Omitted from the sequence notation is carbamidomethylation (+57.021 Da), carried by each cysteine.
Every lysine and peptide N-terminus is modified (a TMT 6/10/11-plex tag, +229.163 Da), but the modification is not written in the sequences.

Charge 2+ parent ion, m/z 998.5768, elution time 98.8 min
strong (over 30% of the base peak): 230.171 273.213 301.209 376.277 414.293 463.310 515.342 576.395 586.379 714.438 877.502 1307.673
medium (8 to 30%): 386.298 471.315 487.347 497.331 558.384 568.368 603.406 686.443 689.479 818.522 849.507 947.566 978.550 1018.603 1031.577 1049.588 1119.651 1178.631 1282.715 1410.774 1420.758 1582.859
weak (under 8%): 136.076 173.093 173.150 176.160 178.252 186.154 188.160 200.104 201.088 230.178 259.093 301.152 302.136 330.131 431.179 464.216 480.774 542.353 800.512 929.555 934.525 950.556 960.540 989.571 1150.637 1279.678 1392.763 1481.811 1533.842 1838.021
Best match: AITAQYTAEELISK (secure, 99%)
Mods: only the fixed ones
Chemical formula: C84[13C]8H152N18[15N]2O28
Monoisotopic mass: 1995.1294 Da
Precursor error: +4.8 ppm
Explained intensity: 93%
Protein: Band 7 protein (Dhaf_0815, B8FWZ2)
Residues: 138-151
Taxon: Desulfitobacterium hafniense
Fragment matches: 376.277 [y(1)] | 463.310 [y(2)] | 576.395 [y(3)] | 689.479 [y(4)] | 818.522 [y(5)] | 947.566 [y(6)] | 1018.603 [y(7)] | 1119.651 [y(8)] | 1282.715 [y(9)] | 1410.774 [y(10)] | 1481.811 [y(11)] | 1582.859 [y(12)] | 301.209 [b(1)] | 414.293 [b(2)] | 515.342 [b(3)] | 586.379 [b(4)] | 714.438 [b(5)] | 877.502 [b(6)] | 978.550 [b(7)] | 1049.588 [b(8)] | 1178.631 [b(9)] | 1307.673 [b(10)] | 1420.758 [b(11)] | 1533.842 [b(12)] | 558.384 [y(3)-18] | 800.512 [y(5)-18] | 929.555 [y(6)-18] | 1392.763 [y(10)-18] | 497.331 [b(3)-18] | 568.368 [b(4)-18] | 960.540 [b(7)-18] | 1031.577 [b(8)-18] | 273.213 [a(1)] | 386.298 [a(2)] | 487.347 [a(3)] | 686.443 [a(5)] | 849.507 [a(6)] | 950.556 [a(7)] | 1150.637 [a(9)] | 1279.678 [a(10)] | 989.571 [parent-18^2] | 173.093 [int. TA] | 200.104 [int. AQ] | 201.088 [int. AE] | 259.093 [int. EE] | 301.152 [int. TAQ] | 302.136 [int. TAE] | 330.131 [int. AEE] | 431.179 [int. TAEE] | 464.216 [int. TAQY] | 136.076 [imm Y] | 230.171 [intact tag]

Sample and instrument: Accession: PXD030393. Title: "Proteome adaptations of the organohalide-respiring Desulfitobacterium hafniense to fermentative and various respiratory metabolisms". Sample species: Desulfitobacterium hafniense DCB-2. Sample details: strain: DCB-2; material: cells; extract: OFF-Gel peptide fraction; fraction: 02. Cleavage enzyme: trypsin. Acquisition details: instrument Orbitrap Fusion Lumos, fragmentation HCD.